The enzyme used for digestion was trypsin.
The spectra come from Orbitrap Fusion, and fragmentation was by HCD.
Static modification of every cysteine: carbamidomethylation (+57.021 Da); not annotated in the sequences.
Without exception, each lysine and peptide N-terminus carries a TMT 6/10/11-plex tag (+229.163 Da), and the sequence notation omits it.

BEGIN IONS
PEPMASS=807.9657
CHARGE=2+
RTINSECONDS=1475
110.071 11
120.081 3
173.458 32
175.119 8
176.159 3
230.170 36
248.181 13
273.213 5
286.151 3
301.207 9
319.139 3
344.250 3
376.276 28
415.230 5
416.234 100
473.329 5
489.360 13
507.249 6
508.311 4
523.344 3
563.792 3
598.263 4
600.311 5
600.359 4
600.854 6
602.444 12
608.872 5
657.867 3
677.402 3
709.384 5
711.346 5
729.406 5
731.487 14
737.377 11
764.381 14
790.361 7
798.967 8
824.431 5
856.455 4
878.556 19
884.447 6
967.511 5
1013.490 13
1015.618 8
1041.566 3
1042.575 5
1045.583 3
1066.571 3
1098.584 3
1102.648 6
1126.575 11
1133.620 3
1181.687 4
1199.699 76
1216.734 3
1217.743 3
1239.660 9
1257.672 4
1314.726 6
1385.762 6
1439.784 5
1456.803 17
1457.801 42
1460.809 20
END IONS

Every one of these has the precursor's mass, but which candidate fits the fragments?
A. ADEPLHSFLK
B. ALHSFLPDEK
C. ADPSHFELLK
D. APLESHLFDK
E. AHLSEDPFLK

C, that is, ADPSHFELLK.

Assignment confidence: high
Labelled peaks:
ion	m/z
imm(H)	110.071
imm(F)	120.081
tag ion	230.170
a1	273.213
b1	301.207
y1	376.276
b2	416.234
y2	489.360
b7++	507.249
y6++	508.311
b8++	563.792
int(PSHFE)	598.263
y8++	600.359
y3	602.444
y9++	657.867
a5	709.384
int(PSHFEL)	711.346
y4	731.487
b5	737.377
precursor-H2O++	798.967
a6	856.455
y5	878.556
b6	884.447
b7	1013.490
y6	1015.618
a8	1098.584
y7	1102.648
b8	1126.575
y8-H2O	1181.687
y8	1199.699
b9	1239.660
y9	1314.726